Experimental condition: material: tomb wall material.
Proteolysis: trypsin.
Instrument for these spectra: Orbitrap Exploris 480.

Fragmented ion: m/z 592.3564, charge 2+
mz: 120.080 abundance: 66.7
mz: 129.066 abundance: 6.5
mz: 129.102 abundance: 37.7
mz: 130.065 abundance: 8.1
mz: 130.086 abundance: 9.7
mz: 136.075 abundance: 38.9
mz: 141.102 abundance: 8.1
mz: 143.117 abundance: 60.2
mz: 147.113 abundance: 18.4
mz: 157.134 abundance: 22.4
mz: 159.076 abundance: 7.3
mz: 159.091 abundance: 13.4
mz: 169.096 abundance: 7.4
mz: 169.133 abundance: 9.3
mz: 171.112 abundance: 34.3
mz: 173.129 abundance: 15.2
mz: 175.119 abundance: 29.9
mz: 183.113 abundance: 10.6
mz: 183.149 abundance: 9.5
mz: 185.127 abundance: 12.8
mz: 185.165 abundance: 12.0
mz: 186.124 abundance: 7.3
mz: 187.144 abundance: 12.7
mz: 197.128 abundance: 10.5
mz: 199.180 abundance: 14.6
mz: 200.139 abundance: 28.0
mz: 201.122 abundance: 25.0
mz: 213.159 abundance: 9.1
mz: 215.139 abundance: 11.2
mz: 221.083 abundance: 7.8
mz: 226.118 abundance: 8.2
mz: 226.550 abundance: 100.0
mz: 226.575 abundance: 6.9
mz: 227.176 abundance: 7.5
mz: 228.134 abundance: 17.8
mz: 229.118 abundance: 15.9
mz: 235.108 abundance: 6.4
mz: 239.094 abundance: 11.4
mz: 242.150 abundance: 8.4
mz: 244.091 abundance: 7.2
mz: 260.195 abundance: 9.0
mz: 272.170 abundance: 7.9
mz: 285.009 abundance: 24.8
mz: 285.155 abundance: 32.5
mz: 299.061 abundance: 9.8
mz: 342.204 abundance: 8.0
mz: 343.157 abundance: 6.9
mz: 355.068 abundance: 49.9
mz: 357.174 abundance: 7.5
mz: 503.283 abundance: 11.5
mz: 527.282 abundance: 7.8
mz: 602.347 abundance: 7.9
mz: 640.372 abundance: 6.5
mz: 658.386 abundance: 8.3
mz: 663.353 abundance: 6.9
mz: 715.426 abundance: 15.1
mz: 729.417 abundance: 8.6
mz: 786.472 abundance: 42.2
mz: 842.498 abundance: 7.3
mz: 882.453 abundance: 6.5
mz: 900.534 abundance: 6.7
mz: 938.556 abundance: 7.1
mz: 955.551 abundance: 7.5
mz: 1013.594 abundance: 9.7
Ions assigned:
143.12  a2
786.47  y7
129.10  y1-H2O
171.11  b2
285.16  b3
147.11  y1
715.43  y6
503.28  y4
130.09  y1-NH3
1013.59  y9
260.20  y2
602.35  y5
357.17  internal NEL
343.16  internal VNE
Possible peptides:
1) AVNIALVNELK (99%)
Modifications: none
Mass error: +0.9 ppm
Intensity explained: 28%
Bond coverage: 8 of 10